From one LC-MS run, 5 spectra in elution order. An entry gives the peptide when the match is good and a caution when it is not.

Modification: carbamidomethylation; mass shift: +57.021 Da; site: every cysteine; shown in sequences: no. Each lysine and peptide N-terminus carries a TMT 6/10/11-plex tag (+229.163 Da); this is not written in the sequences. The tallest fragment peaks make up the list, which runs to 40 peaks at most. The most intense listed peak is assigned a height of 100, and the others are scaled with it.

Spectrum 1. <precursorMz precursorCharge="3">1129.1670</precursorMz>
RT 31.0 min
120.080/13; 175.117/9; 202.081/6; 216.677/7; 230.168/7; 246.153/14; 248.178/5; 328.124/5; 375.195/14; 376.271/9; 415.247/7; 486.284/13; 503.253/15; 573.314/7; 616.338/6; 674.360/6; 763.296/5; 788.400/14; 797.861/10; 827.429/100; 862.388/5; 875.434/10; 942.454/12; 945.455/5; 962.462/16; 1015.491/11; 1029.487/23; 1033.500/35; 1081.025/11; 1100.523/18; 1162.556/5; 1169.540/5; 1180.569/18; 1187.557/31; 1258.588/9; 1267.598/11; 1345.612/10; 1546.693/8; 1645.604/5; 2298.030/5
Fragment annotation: 120.080 [imm. F], 175.117 [y1], 202.081 [NS internal], 230.168 [intact tag], 246.153 [y2], 375.195 [y3], 415.247 [b2], 486.284 [b3], 503.253 [y4], 573.314 [b4], 616.338 [y5], 674.360 [b5], 788.400 [b6], 827.429 [y7], 875.434 [b7], 942.454 [y8], 962.462 [b8], 1015.491 [b9-H2O], 1029.487 [y9], 1033.500 [b9], 1100.523 [y10], 1162.556 [b10-H2O], 1169.540 [y11-H2O], 1180.569 [b10], 1187.557 [y11], 1258.588 [y12], 1267.598 [b11], 1345.612 [y13], 1546.693 [y15]
Sequences that fit:
#1 NAASTNSSAFSGS(+79.97)NSFSNSASASDPNLQEAR | uncertain, 55%
#2 NAASTNSSAFSGSNS(+79.97)FSNSASASDPNLQEAR | uncertain, 40%
The site of the modification is ambiguous.

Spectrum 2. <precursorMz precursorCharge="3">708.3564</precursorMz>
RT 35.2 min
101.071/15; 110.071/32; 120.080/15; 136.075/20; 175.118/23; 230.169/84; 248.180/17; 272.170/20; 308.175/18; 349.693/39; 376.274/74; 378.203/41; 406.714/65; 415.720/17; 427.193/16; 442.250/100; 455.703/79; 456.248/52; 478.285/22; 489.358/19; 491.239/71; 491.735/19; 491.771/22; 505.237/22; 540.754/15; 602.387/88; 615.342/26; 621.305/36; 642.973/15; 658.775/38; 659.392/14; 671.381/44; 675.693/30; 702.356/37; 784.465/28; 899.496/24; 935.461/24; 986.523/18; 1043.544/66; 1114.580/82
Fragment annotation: 101.071 [imm. Q], 110.071 [imm. H], 120.080 [imm. F], 175.118 [y1], 230.169 [intact tag], 272.170 [y2], 308.175 [b3^2+], 349.693 [b4-H3PO4^2+], 378.203 [b5-H3PO4^2+], 406.714 [b6-H3PO4^2+], 427.193 [b5^2+], 455.703 [b6^2+], 456.248 [b7-H3PO4^2+], 478.285 [b2], 491.771 [b8-H3PO4^2+], 505.237 [b7^2+], 540.754 [b8^2+], 615.342 [b3], 621.305 [b11-H3PO4^2+], 671.381 [y6], 675.693 [precursor-H3PO4^3+], 784.465 [y7], 899.496 [y8], 986.523 [y9], 1043.544 [y10], 1114.580 [y11]
Sequences that fit:
#1 TFHT(+79.97)GGVAGSDITQGLPR | secure, 99%
Mass error: +2.9 ppm | Backbone bonds with an ion: 12 of 17

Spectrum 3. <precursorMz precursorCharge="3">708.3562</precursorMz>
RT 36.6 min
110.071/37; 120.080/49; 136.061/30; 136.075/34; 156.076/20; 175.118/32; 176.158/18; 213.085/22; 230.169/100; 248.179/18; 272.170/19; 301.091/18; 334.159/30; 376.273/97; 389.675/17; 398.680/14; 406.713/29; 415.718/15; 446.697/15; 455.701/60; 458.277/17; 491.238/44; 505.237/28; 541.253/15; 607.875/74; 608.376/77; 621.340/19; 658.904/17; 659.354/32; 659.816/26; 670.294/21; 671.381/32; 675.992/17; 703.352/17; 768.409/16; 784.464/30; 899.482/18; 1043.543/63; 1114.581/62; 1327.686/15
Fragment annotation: 110.071 [imm. H], 120.080 [imm. F], 175.118 [y1], 230.169 [intact tag], 272.170 [y2], 389.675 [b4-H2O^2+], 398.680 [b4^2+], 406.713 [b6-H3PO4^2+], 446.697 [b6-H2O^2+], 455.701 [b6^2+], 505.237 [b7^2+], 670.294 [b11^2+], 671.381 [y6], 784.464 [y7], 899.482 [y8], 1043.543 [y10], 1114.581 [y11], 1327.686 [y14]
Sequences that fit:
#1 T(+79.97)FHTGGVAGSDITQGLPR | favoured, 80%
#2 TFHT(+79.97)GGVAGSDITQGLPR | outside chance, 15%
The site of the modification is ambiguous.

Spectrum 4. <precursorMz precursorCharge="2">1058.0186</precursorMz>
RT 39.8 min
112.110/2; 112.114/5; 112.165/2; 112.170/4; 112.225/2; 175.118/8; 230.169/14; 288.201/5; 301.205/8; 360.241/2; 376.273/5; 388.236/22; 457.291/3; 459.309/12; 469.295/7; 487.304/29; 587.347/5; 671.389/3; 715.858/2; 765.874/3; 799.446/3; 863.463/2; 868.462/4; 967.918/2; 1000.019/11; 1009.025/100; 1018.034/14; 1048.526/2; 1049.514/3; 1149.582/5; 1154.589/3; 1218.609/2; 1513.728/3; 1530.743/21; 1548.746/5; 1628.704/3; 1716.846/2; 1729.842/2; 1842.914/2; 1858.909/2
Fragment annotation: 175.118 [y1], 230.169 [intact tag], 288.201 [y2], 301.205 [b1], 360.241 [a2], 388.236 [b2], 459.309 [a3], 469.295 [b3-H2O], 487.304 [b3], 587.347 [y5], 671.389 [b5], 765.874 [y15-H3PO4^2+], 799.446 [b7], 863.463 [y7], 868.462 [b8-H3PO4], 1009.025 [precursor-H3PO4^2+], 1048.526 [y9], 1149.582 [y10], 1154.589 [b11-H3PO4], 1218.609 [y11-H3PO4], 1530.743 [y15-H3PO4], 1716.846 [y17-H3PO4], 1729.842 [b16-H3PO4]
Sequences that fit:
#1 ASVPSGAS(+79.97)TGQFEAVELR | secure, 98%
Mass error: -1.0 ppm | Backbone bonds with an ion: 11 of 17

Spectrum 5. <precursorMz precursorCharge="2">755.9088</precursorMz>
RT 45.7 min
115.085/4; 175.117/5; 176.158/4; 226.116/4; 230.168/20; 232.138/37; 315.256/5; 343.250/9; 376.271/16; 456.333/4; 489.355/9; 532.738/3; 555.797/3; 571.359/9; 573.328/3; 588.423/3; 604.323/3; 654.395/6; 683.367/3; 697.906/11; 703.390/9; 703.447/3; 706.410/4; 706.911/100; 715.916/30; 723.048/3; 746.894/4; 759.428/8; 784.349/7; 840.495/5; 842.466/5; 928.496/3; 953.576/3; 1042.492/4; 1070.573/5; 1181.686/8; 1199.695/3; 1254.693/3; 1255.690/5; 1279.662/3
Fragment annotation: 175.117 [y1], 230.168 [intact tag], 232.138 [y2], 315.256 [a1], 343.250 [b1], 456.333 [b2], 571.359 [b3], 573.328 [y5], 654.395 [b4-H3PO4], 706.911 [precursor-H3PO4^2+], 746.894 [precursor-H2O^2+], 759.428 [y7], 840.495 [b6-H3PO4], 842.466 [y8-H3PO4], 953.576 [b7-H3PO4], 1070.573 [y10-H3PO4], 1181.686 [b9-H3PO4], 1279.662 [b9]
Sequences that fit:
#1 ILDT(+79.97)SVIIDGR | secure, 99%
Mass error: +1.6 ppm | Backbone bonds with an ion: 7 of 10

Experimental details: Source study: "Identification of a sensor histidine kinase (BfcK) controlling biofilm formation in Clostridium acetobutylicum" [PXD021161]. Sample from Clostridium acetobutylicum. Sample details: medium: P2 fermentation medium. Enzymatic digestion was performed using trypsin. Setup: Q Exactive, HCD.